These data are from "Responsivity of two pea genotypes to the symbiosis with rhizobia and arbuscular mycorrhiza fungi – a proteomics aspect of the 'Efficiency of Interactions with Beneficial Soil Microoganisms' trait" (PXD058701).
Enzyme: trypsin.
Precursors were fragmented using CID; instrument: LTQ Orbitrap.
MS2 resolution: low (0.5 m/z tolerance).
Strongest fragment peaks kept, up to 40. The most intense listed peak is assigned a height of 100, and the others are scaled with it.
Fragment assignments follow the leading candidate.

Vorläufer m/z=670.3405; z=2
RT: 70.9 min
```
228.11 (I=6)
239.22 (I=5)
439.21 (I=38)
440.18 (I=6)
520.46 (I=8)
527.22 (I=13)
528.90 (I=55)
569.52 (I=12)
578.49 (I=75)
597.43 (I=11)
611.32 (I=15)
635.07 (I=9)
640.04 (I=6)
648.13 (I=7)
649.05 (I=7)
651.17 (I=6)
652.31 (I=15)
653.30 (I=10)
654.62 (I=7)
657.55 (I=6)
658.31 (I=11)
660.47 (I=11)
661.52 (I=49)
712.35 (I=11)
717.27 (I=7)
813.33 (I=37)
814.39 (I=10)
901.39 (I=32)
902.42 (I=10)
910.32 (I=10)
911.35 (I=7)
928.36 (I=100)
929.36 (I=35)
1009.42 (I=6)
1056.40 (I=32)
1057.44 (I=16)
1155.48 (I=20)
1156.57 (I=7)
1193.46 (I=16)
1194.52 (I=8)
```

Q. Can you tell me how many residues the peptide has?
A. Its length is 12 residues.

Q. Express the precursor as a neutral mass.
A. Multiplying (m/z − 1.00728) by 2 gives a neutral mass of 1338.666 Da.

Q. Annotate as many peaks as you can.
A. y8+ = 928.36, y10++ = 578.49, y9++ = 528.90, p-H2O++ = 661.52, y3+ = 439.21, y7+ = 813.33, y8+ M+1 = 929.36, y9+ = 1056.40, b9+ = 901.39, y10+ = 1155.48, b11+ = 1193.46, y9+ M+1 = 1057.44, y5+ or b6-NH3+ = 611.32, b5+ = 527.22, y6+ or b7-NH3+ = 712.35, b11++ = 597.43, y7+ M+1 = 814.39, y8-H2O+ = 910.32, b9+ M+1 = 902.42, y11++ = 635.07, b11+ M+1 = 1194.52, y10+ M+1 = 1156.57, y3+ M+1 = 440.18

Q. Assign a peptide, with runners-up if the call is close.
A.
* AIVKDTTGDYEK (0.99)

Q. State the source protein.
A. Annexin (KIW84_022274, A0A9D4YC37, Pisum sativum), residues 294 to 305.

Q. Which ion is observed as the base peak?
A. What appears at m/z 928.36 is y8+, namely the last 8 residues (DTTGDYEK), charge 1+.

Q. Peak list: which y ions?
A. y3, y7, y8, y9, y10 and y11.